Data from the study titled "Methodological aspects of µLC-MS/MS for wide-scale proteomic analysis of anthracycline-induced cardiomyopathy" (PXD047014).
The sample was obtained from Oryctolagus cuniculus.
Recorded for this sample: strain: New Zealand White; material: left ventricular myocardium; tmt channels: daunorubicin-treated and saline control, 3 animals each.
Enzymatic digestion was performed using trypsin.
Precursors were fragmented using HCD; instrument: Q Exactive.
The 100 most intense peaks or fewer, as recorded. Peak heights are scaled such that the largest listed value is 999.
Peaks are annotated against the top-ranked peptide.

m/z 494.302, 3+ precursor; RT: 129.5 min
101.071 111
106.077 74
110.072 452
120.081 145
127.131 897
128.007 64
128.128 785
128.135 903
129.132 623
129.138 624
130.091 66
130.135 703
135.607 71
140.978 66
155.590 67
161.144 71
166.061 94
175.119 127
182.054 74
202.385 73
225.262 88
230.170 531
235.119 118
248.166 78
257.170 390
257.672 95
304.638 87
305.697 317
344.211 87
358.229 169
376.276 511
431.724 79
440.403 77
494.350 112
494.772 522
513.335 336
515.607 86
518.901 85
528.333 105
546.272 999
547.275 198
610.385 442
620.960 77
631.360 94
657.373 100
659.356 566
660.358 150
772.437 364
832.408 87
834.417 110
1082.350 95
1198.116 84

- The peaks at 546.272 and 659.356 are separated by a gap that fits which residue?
  Difference 113.084, in line with leucine or isoleucine (L/I) (residue mass 113.084).

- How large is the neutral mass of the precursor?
  With 1.00728 as the proton mass, (m/z − 1.00728) × 3 = 1479.884 Da.

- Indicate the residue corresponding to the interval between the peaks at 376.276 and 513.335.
  The match is histidine (H): gap 137.059, residue mass 137.059.

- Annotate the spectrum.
    376.276 y1
  513.335 y2
  257.170 y2^2
  610.385 y3
  305.697 y3^2
  344.211 b1
  546.272 b3
  659.356 b4
  772.437 b5
  631.360 a4
  235.119 internal PH
  110.072 immonium H
  230.170 cleaved tag
  127.131 reporter
  128.128 reporter
  128.135 reporter
  129.132 reporter
  129.138 reporter
  130.135 reporter
  257.672 y2^2+i
  547.275 b3+i
  660.358 b4+i

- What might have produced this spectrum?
  1. (tmt)-NSDIIVPHK(tmt) - very strong

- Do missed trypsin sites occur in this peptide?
  None present.

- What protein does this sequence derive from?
  Titin (titin, O97791), residues 1539 to 1547 (not unique: other genes encoding it, 1).